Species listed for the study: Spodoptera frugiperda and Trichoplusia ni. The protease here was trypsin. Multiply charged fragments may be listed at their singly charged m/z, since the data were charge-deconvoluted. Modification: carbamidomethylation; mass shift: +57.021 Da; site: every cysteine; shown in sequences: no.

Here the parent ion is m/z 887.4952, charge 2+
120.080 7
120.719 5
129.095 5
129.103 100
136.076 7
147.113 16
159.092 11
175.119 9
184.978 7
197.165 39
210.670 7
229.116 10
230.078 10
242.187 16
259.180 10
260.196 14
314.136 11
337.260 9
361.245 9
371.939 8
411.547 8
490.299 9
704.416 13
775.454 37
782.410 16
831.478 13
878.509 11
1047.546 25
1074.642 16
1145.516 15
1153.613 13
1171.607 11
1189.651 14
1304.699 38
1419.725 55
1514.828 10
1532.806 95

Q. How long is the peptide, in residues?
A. Residue count: 16.

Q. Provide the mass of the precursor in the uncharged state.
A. Applying (m/z − 1.00728) × 2 yields 1772.976 Da.

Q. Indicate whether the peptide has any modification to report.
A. No, there is none to report.

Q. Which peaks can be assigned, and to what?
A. 147.113 (y1 +K), 260.196 (y2 +L), 361.245 (y3 +T), 704.416 (y6 +TLE), 775.454 (y7 +A), 1074.642 (y10 +SVI), 1189.651 (y11 +D), 1304.699 (y12 +D), 1419.725 (y13 +D), 1532.806 (y14 +L), 242.187 (b2 +KI), 1171.607 (b11), 129.103 (y1-H2O), 337.260 (b3-H2O), 1153.613 (b11-H2O), 229.116 (internal LD)

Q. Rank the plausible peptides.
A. KILDDDSVIATLETLK (very high)

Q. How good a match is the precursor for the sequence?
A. Using the theoretical m/z of 887.4958, one obtains an error of -0.7 ppm.

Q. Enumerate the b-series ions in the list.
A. b2 and b11.